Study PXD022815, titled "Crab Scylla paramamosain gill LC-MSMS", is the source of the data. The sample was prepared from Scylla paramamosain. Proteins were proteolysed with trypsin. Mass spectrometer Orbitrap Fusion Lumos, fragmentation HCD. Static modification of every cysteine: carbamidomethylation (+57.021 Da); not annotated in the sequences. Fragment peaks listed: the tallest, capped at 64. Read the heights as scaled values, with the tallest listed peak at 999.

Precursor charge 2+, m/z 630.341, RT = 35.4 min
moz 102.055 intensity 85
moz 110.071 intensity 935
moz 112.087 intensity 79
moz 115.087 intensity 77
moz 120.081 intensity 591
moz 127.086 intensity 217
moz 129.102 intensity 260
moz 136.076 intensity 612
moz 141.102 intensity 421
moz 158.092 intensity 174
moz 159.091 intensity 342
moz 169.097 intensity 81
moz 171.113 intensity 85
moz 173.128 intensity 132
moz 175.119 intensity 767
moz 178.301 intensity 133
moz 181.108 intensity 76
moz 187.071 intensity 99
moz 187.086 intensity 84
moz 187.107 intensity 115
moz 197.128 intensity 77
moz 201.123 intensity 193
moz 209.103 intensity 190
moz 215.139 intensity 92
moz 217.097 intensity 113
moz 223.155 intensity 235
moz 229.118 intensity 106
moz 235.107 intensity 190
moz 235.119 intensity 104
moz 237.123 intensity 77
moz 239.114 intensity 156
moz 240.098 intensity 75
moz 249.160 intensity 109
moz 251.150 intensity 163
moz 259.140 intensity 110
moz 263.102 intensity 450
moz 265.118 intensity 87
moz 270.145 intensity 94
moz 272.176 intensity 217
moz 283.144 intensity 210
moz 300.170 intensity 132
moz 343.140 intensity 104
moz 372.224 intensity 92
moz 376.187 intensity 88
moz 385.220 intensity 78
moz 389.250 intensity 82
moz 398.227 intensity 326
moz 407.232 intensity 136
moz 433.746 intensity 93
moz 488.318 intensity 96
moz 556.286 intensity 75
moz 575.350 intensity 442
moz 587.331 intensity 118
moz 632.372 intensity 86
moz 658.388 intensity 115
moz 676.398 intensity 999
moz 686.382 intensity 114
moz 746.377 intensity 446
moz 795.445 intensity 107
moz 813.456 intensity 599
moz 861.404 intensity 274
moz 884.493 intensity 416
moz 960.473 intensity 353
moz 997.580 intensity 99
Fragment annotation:
y_1	175.119
y_3	389.250
y_4	488.318
y_5	575.350
y_6	676.398
y_7	813.456
y_7 2+	407.232
y_8	884.493
y_9	997.580
b_2	263.102
b_3	376.187
y_1-NH3	158.092
y_2-NH3	259.140
y_3-NH3	372.224
y_6-H2O	658.388
y_7-H2O	795.445
y_7-H2O 2+	398.227
y_8-H2O 2+	433.746
a_2	235.107
int. SV-H2O	169.097
int. AH-CO	181.108
int. SV	187.107
int. LT-H2O	197.128
int. DL-CO	201.123
int. AH	209.103
int. LT	215.139
int. DL	229.118
int. HT	239.114
imm H	110.071
imm R-NH3	112.087
imm F	120.081
Proposed peptide: FDLAHTSVLTR - high
Chemical formula: C56H90N16O17 | Calculated mass: 1258.6670 Da | Intensity explained: 58% | Bonds covered: 8 of 10 | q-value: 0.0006 | Protein match: Phosphoglycerate mutase (O3P69_017993, A0AAW0TIS7) | Organism: Scylla paramamosain